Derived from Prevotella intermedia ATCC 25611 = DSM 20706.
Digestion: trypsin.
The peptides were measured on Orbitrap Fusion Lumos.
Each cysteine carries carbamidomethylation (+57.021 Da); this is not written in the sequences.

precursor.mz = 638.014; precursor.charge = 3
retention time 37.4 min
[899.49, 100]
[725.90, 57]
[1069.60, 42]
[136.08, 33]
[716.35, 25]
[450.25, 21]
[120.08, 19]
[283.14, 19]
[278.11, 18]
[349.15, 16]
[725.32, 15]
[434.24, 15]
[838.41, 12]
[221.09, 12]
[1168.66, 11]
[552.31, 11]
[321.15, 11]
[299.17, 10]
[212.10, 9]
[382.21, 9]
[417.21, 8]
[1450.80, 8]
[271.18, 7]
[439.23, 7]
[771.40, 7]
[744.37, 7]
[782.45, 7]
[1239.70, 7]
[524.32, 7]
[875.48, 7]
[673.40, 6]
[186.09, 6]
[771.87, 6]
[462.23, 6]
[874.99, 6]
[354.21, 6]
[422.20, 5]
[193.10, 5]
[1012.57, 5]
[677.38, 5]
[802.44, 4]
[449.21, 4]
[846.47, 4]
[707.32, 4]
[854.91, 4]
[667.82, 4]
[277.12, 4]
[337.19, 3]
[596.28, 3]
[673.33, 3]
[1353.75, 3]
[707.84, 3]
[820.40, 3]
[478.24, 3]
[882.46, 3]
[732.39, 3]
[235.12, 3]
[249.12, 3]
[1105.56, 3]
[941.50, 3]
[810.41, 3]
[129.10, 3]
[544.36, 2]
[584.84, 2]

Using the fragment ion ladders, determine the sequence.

A neutral mass of 1911.020 Da follows from the precursor at m/z 638.014 with charge 3+.

y series from the C-terminal end, starting value H2O + H+ (19.018):
y? 544.36: +525.34 = a gap of unknown composition
y? 673.40: +129.04 = E
y? 802.44: +129.04 = E
y? 899.49: +97.05 = P
y? 1012.57: +113.08 = L/I
y? 1069.60: +57.03 = G
y? 1168.66: +99.06 = V
y? 1239.70: +71.04 = A
y? 1353.75: +114.05 = N
y? 1450.80: +97.05 = P
Last y ion to whole peptide (MH+): 461.23 = a gap of unknown composition

Starting from a proton (1.007), the b series reads from the N-terminus:
b2 221.09: +220.08 = tentatively G + Y, order unknown
b3 278.11: +57.02 = G
b4 349.15: +71.04 = A
b5 462.23: +113.08 = L/I
b7 673.33: +211.10 = tentatively N + P, order unknown
b8 744.37: +71.04 = A

That gives <gap 220.08>GALPNAVGLPEE<gap 525.34>; these steps do not settle the rest. Mass does not tell L from I, so L stands for either.

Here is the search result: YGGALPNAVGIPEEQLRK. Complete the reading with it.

Gap 220.08 -> YG (220.085)
Gap 525.34 -> QLRK (525.339)
Its calculated mass is 1911.021 Da, and the precursor gives 1911.020.

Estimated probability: 99%
Peak identities: 899.49 is y7+; 725.90 is y13++; 1069.60 is y9+; 136.08 is Imm-Y; 450.25 is y7++; 283.14 is internal PNA; 278.11 is b3+; 349.15 is b4+; 434.24 is a5+; 221.09 is b2+; 1168.66 is y10+; 552.31 is internal PNAVGI; 321.15 is a4+; 299.17 is internal GGAL; 212.10 is internal PN; 382.21 is internal PNAV; 1450.80 is y13+; 439.23 is internal PNAVG; 744.37 is b8+; 782.45 is y14++; 1239.70 is y11+; 875.48 is y17++ iso1; 673.40 is y5+; 186.09 is internal NA; 462.23 is b5+; 874.99 is y17++; 193.10 is a2+; 1012.57 is y8+; 677.38 is y12++; 802.44 is y6+; 846.47 is y16++; 673.33 is b7+; 1353.75 is y12+; 129.10 is y1-H2O+; 544.36 is y4+; 584.84 is y10++
Another precursor seems to contribute: HPDVFELFEPTEDEKKEQEAK (4+, m/z 637.06): 235.12 is b2+; 449.21 is b4+; 596.28 is b5+; 725.32 is b6+; 732.39 is y6+; 838.41 is b7+